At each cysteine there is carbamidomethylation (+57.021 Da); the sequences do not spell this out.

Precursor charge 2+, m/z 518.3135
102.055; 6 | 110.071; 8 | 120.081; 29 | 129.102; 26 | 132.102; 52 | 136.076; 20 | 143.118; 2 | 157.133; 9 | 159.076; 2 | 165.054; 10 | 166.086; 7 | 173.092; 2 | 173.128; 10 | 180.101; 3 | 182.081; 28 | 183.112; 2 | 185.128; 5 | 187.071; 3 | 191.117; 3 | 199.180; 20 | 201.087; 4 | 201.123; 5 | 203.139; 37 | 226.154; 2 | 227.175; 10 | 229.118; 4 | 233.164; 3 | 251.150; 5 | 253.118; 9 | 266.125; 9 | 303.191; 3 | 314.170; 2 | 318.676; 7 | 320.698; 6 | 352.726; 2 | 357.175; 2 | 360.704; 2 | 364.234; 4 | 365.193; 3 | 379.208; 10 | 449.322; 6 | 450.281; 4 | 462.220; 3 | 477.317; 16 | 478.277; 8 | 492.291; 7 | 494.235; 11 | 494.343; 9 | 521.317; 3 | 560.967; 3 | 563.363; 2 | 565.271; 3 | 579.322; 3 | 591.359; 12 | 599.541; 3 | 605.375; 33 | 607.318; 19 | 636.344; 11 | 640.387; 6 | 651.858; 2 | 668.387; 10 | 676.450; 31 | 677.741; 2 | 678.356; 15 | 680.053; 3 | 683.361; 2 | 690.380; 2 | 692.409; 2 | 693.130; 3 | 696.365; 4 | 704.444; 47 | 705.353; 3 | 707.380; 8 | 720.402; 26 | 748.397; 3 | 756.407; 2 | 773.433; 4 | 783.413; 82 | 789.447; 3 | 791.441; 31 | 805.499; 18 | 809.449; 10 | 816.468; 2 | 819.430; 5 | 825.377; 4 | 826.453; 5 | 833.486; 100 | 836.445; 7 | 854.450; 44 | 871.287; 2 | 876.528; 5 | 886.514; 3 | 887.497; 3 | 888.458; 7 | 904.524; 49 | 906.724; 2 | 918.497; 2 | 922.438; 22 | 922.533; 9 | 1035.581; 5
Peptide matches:
  ILLHQVEAL: confident
Mods: none
Calculated mass: 1034.6124 Da
Matched intensity: 51%
Source protein: Mannose-1-phosphate guanylyltransferase catalytic subunit beta (GMPPB, Q9Y5P6)
Position in protein: 33-41
Residues whose order the peaks leave open: none
Fragment matches: 132.10 y1, 203.14 y2, 696.37 y6, 809.45 y7, 922.53 y8, 227.18 b2, 477.32 b4, 605.38 b5, 303.19 b5++, 704.44 b6, 352.73 b6++, 833.49 b7, 904.52 b8, 185.13 y2-H2O, 314.17 y3-H2O, 678.36 y6-H2O, 791.44 y7-H2O, 886.51 b8-H2O, 887.50 b8-NH3, 199.18 a2, 449.32 a4, 676.45 a6, 876.53 a8, 173.09 EA-CO internal, 201.09 EA internal, 201.12 VE-CO internal, 229.12 VE internal, 251.15 LH internal, 266.13 HQ internal, 357.18 QVE internal, 364.23 LLH internal, 365.19 HQV internal, 379.21 LHQ internal, 478.28 LHQV internal, 492.29 LLHQ internal, 494.24 HQVE internal, 102.06 immonium E, 110.07 immonium H

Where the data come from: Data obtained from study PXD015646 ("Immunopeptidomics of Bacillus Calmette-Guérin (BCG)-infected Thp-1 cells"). Sample conditions: organism: Homo sapiens infected with Mycobacterium bovis BCG; strain: THP-1; material: macrophage-like cells (PMA-differentiated); treatment: infection with BCG-GFP; extract: HLA class I-bound peptides (W6/32 immunoprecipitation); fraction: pooled even HPLC fractions. Note that the peptides were measured with no protease digestion. Acquisition was done on Orbitrap Fusion Lumos.